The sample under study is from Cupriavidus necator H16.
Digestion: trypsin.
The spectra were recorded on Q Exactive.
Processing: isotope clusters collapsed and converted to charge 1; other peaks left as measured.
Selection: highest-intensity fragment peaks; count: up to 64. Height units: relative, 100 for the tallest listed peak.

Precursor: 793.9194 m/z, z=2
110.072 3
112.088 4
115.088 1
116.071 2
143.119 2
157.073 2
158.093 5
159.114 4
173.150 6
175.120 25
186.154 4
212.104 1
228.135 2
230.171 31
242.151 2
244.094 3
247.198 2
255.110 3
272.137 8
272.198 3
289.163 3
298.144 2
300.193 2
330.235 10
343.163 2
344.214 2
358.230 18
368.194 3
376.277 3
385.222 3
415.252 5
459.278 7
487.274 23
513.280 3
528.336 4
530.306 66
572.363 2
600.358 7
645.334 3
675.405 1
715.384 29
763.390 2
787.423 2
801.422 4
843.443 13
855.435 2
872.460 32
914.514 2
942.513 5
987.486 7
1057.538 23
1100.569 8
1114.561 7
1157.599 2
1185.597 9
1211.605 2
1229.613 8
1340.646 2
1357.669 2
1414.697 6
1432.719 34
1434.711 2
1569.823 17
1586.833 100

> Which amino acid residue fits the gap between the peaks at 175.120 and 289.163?
The match is asparagine (N): gap 114.043, residue mass 114.043.

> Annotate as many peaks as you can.
175.120 [y1]; 289.163 [y2]; 530.306 [y5]; 645.334 [y6]; 801.422 [y8]; 872.460 [y9]; 987.486 [y10]; 1100.569 [y11]; 1229.613 [y12]; 358.230 [b1]; 487.274 [b2]; 600.358 [b3]; 715.384 [b4]; 843.443 [b6]; 942.513 [b7]; 1057.538 [b8]; 1114.561 [b9]; 1185.597 [b10]; 158.093 [y1-NH3]; 272.137 [y2-NH3]; 385.222 [y3-NH3]; 513.280 [y5-NH3]; 855.435 [y9-NH3]; 1211.605 [y12-H2O]; 330.235 [a1]; 459.278 [a2]; 572.363 [a3]; 914.514 [a7]; 1157.599 [a10]; 1586.833 [precursor]; 228.135 [internal LN]; 242.151 [internal GAL]; 244.094 [internal DAG]; 343.163 [internal DAGV]; 112.088 [immonium R-NH3]; 230.171 [intact tag]

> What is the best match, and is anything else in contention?
1) [TMT6plex]-QEIDAGVDGALNR (confidence 0.99)

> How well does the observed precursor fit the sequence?
Theoretical m/z 793.9204; mass error -1.3 ppm.

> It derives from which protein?
Ysc84 actin-binding domain-containing protein (H16_A0495, Q0KEC6), residues 41 to 53.

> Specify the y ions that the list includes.
y1, y2, y5, y6, y8, y9, y10, y11 and y12.

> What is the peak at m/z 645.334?
Identity of m/z 645.334: y6 - the last 6 residues (DGALNR), charge 1+.